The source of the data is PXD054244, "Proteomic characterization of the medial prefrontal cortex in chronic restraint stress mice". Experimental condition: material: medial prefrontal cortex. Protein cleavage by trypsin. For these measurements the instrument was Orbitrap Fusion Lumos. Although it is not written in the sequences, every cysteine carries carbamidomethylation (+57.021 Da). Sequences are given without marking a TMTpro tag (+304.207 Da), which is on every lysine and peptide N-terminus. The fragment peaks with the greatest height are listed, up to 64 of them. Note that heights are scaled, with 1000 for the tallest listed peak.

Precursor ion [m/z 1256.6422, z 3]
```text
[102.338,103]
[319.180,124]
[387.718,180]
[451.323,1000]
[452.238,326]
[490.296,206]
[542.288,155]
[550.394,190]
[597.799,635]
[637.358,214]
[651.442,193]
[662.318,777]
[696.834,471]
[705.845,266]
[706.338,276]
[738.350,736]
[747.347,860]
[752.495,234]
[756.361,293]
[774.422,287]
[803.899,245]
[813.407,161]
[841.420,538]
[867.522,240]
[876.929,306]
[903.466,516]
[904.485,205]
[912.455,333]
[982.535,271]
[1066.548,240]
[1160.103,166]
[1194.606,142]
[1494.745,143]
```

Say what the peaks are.
| m/z | ion |
|---|---|
| 387.718 | b4++ |
| 451.323 | y1 |
| 452.238 | b5++ |
| 490.296 | b2 |
| 550.394 | y2 |
| 597.799 | b7++ |
| 637.358 | b3 |
| 651.442 | y3 |
| 662.318 | b8++ |
| 696.834 | b9-H2O++ |
| 705.845 | b9++ |
| 747.347 | b10-H2O++ |
| 752.495 | y4 |
| 756.361 | b10++ |
| 774.422 | b4 |
| 803.899 | b11-H2O++ |
| 841.420 | b12++ |
| 867.522 | y5 |
| 876.929 | b13++ |
| 903.466 | b5 |
| 912.455 | b14++ |
| 982.535 | y6 |
| 1066.548 | b6 |
| 1194.606 | b7 |

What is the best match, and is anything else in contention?
GQFHEYQESTIGAAFLTQTVCLDDTTVK [0.99]

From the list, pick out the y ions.
y1, y2, y3, y4, y5 and y6.

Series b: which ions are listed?
b2, b3, b4, b5, b6, b7, b8, b9, b10, b12, b13 and b14.